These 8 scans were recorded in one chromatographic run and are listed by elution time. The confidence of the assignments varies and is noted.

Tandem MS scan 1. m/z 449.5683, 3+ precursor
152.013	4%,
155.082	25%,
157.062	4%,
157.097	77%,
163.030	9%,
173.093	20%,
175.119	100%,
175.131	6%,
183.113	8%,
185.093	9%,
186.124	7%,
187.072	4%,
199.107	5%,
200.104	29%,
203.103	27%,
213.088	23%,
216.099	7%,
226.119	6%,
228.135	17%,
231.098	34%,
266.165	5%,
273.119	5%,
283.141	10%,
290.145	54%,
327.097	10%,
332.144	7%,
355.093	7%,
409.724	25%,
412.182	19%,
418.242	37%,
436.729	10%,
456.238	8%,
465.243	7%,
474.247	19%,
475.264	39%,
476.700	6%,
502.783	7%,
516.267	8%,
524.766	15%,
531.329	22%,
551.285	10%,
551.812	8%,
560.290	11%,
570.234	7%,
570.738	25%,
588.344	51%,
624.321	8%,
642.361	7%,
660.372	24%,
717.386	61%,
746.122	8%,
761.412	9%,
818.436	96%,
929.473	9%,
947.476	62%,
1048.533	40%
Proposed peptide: VGAATETELK[+57.0215]DR (0.40); or VGAATETE[+57.0215]LKDR (0.25)
Fragment matches, taking the likeliest candidate: 155.08 (int(AT-H2O)) | 157.10 (b2) | 173.09 (int(AT)) | 175.12 (y1) | 200.10 (int(GAA)) | 203.10 (int(TE-CO)) | 213.09 (int(TE-H2O)) | 228.14 (b3) | 231.10 (int(TE)) | 273.12 (y2-NH3) | 290.15 (y2) | 332.14 (int(TET)) | 409.72 (y6++) | 465.24 (y7-H2O++) | 474.25 (y7++) | 475.26 (y3) | 524.77 (y8++) | 551.29 (y9-H2O++) | 560.29 (y9++) | 588.34 (y4) | 624.32 (y11++) | 717.39 (y5) | 818.44 (y6) | 929.47 (y7-H2O) | 947.48 (y7) | 1048.53 (y8)

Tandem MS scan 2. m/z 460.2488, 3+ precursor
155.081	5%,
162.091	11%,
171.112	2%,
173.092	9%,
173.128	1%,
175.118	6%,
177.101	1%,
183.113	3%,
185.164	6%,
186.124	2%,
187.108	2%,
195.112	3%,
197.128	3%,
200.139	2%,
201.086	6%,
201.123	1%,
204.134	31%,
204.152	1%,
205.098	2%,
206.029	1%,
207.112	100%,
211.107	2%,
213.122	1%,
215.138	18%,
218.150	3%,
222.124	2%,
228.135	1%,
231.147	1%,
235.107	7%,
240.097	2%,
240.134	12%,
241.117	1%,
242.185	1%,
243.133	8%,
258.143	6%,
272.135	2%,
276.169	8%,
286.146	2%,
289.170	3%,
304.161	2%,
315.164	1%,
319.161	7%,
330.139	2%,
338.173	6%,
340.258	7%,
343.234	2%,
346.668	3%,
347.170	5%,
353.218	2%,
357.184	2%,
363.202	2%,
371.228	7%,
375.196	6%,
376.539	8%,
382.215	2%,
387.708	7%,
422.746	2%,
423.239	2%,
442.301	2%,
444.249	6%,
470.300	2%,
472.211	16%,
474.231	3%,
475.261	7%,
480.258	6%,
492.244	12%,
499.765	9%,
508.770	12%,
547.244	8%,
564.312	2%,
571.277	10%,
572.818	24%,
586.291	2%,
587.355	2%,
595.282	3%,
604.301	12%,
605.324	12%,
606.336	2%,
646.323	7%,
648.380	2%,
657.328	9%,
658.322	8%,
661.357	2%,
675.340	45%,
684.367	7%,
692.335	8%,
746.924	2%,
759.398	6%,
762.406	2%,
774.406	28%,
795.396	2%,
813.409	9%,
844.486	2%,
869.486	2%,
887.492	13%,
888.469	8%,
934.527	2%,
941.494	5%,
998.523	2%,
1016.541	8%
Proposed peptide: SFKELVAERN[+0.9840]GK (0.99)
Fragment matches: 171.11 (int(VA)) | 173.09 (int(AE-CO)) | 186.12 (y2-H2O) | 187.11 (y2-NH3) | 201.09 (int(AE)) | 204.13 (y2) | 207.11 (a2) | 215.14 (int(EL-CO)) | 235.11 (b2) | 240.13 (int(KE-H2O)) | 243.13 (int(EL)) | 258.14 (int(KE)) | 272.14 (int(RN[+0.9840])) | 276.17 (int(FK)) | 319.16 (y3) | 338.17 (y6++) | 353.22 (int(KEL-H2O)) | 357.18 (int(AER)) | 363.20 (b3) | 371.23 (int(KEL)) | 382.22 (y10+++) | 387.71 (y7++) | 444.25 (y8++) | 472.21 (int(AERN[+0.9840])) | 474.23 (b4-H2O) | 475.26 (y4) | 492.24 (b4) | 499.77 (y9-H2O++) | 508.77 (y9++) | 572.82 (y10++) | 586.29 (y5-H2O) | 604.30 (y5) | 605.32 (b5) | 657.33 (y6-H2O) | 675.34 (y6) | 774.41 (y7) | 869.49 (y8-H2O) | 887.49 (y8) | 998.52 (y9-H2O) | 1016.54 (y9)

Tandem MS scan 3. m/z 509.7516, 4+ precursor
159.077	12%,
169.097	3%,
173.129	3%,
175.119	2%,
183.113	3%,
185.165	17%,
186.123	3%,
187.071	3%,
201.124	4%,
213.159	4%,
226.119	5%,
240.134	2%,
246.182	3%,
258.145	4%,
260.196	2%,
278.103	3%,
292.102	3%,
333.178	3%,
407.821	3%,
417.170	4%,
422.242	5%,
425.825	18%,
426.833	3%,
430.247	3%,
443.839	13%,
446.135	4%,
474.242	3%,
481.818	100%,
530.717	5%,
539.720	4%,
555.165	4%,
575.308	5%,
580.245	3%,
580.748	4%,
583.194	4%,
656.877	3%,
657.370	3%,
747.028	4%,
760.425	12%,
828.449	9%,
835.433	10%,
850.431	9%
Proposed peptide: M[+15.9949]SGGD[-18.0106]HLHSGTVVGKLEGEK (0.20); or M[+15.9949]S[-18.0106]GGDHLHSGTVVGKLEGEK (0.15)
Fragment matches, taking the likeliest candidate: 258.15 (y2-H2O) | 292.10 (b3) | 333.18 (y3) | 417.17 (b8++) | 430.25 (y8++) | 446.14 (b5) | 530.72 (b11-H2O++) | 539.72 (b11++) | 575.31 (y5) | 580.25 (b12-H2O++) | 580.75 (b12-H2O++ M+1) | 583.19 (b6) | 760.43 (y7) | 835.43 (y16-H2O++)

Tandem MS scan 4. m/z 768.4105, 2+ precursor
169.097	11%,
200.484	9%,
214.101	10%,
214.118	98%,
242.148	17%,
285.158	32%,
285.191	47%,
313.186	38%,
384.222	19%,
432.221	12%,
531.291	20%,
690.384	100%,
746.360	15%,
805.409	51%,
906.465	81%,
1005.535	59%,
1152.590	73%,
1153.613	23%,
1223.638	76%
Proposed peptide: AAAVAFVTN[+0.9840]TASQRK (0.98)
Fragment matches: 214.12 (b3) | 242.15 (int(AAV)) | 285.19 (a4) | 313.19 (b4) | 384.22 (b5) | 531.29 (b6) | 690.38 (y6) | 805.41 (y7) | 906.47 (y8) | 1005.54 (y9) | 1152.59 (y10) | 1223.64 (y11)

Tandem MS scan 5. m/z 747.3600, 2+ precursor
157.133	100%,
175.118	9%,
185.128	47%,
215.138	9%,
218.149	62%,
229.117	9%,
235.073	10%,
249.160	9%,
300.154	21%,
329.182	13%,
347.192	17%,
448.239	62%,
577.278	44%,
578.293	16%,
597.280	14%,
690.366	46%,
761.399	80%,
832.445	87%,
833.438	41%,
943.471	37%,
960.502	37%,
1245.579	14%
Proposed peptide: ALDSM[+15.9949]QASLE[+14.0157]AEAK (0.55); or AIDSM[+15.9949]QASLE[+14.0157]AEAK (0.30)
Fragment matches, taking the likeliest candidate: 157.13 (a2) | 185.13 (b2) | 218.15 (y2) | 229.12 (int(LD)) | 235.07 (int(SM[+15.9949])) | 300.15 (b3) | 329.18 (y3-H2O) | 347.19 (y3) | 761.40 (y7) | 832.45 (y8) | 943.47 (y9-NH3) | 960.50 (y9)

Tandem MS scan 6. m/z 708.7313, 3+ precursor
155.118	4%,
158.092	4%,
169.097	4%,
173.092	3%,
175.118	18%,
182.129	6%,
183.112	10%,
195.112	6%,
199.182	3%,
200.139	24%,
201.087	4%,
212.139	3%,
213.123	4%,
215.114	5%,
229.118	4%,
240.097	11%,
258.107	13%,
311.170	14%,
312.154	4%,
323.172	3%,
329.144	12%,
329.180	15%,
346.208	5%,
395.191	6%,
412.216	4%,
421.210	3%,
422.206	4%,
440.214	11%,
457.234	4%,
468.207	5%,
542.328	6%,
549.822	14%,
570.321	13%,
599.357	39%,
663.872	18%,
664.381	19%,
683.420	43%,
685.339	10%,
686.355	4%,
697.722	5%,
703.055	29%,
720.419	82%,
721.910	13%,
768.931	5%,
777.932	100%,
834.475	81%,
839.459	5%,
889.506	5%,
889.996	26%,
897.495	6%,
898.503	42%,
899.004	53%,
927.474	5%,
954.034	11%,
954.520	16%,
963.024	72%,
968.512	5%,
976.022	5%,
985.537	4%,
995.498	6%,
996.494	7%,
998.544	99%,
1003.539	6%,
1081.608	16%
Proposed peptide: unassigned

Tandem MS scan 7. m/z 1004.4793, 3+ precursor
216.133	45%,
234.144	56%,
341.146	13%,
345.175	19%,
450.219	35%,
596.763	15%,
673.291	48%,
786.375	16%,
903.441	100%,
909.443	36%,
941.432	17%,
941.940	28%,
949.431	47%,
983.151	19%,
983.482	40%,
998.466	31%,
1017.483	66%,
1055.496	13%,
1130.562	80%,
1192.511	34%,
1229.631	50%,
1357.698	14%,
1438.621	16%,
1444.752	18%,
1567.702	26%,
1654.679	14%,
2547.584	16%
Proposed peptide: TREGNDLYNEMIESKVINPENLSESK selected as M+2 (0.85)
Fragment matches: 216.13 (y2-H2O) | 234.14 (y2) | 341.15 (int(NPE)) | 345.18 (y3-H2O) | 450.22 (y4) | 596.76 (b10++) | 673.29 (b6) | 786.38 (b7) | 903.44 (y8) | 949.43 (b8) | 1017.48 (y9) | 1130.56 (y10) | 1192.51 (b10) | 1229.63 (y11) | 1444.75 (y13)

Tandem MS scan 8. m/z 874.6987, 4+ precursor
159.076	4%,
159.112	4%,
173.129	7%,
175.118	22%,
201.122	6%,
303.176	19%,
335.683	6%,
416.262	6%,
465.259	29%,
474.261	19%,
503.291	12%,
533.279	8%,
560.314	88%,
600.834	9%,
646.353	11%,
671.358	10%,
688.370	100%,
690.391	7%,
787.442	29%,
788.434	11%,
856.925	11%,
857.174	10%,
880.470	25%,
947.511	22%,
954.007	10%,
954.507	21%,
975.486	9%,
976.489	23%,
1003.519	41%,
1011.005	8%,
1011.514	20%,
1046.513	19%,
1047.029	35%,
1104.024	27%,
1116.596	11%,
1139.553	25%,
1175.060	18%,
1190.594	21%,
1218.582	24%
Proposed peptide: M[+15.9949]KSVITTVISAADAAGRFPSTSD[+57.0215]LESVQGSIQR (0.35)
Fragment matches: 159.08 (int(SA)) | 173.13 (int(TV-CO)) | 175.12 (y1) | 201.12 (int(TV)) | 303.18 (y2) | 335.68 (y6-H2O++) | 416.26 (y3) | 503.29 (y4) | 560.31 (y5) | 600.83 (b12-H2O++) | 688.37 (y6) | 787.44 (y7) | 1003.52 (y9) | 1011.01 (y18++) | 1011.51 (y18++ M+1) | 1046.51 (y19++) | 1116.60 (y10) | 1139.55 (y21++) | 1175.06 (y22++) | 1190.59 (b23++)

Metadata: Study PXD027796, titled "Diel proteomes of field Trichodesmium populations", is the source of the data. Field populations of the nitrogen-fixing cyanobacterium Trichodesmium were sampled over a diel cycle in the subtropical Atlantic to follow day-night oscillations of the proteome. Colonies were collected in biological triplicate at several time points, and the study asks how photosynthesis and nitrogen fixation can occur together during the day. Recorded for this sample: organism: Trichodesmium; material: colonies of mixed morphology; setting: open ocean surface, subtropical Atlantic; extract: SDS protein extract, tryptic digest. Cleaved with trypsin. The mass spectrometer was Q Exactive HF.